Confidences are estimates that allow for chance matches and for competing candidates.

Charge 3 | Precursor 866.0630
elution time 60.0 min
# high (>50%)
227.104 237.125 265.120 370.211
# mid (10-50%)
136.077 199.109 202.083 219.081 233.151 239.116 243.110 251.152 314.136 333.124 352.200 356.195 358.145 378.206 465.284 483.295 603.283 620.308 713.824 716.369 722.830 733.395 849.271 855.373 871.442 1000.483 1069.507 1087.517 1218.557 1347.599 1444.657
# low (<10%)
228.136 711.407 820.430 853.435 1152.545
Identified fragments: 233.151 [y2], 370.211 [y3], 483.295 [y4], 711.407 [y6], 871.442 [y7], 1000.483 [y8], 1087.517 [y9], 1218.557 [y10], 1347.599 [y11], 1444.657 [y12], 722.830 [y12++], 265.120 [b2], 378.206 [b3], 620.308 [b5], 733.395 [b6], 820.430 [b7], 1152.545 [b10], 352.200 [y3-H2O], 465.284 [y4-H2O], 853.435 [y7-H2O], 1069.507 [y9-H2O], 713.824 [y12-H2O++], 603.283 [b5-NH3], 716.369 [b6-NH3], 237.125 [a2], 199.109 [internal PE-CO], 202.083 [internal NS], 219.081 [internal SM], 227.104 [internal PE], 228.136 [internal IN], 239.116 [internal HT], 243.110 [internal NQ], 251.152 [internal LH], 314.136 [internal SPE], 333.124 [internal SMN], 356.195 [internal INQ], 358.145 [internal PEM], 136.077 [Imm-Y]
Shortlist: {"TYINQLSMNSPEMSEC(cam)DILHTL": 0.99}
Mods: carbamidomethylation on C16
Elemental formula: C109H174N28O39S3
Monoisotopic mass: 2595.1655 Da
Precursor error: +0.6 ppm
Intensity explained: 97%
Backbone bonds with an ion: 15 of 21
Measured neutral mass: 2595.167 Da
Cleavage: one end was not made by the enzyme
Order not shown by the fragments: T1-Y2, N4-Q5, M8-S10, D17-I18, T21-L22

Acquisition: Digestion was done with trypsin. These are HCD spectra acquired on Orbitrap Exploris 480.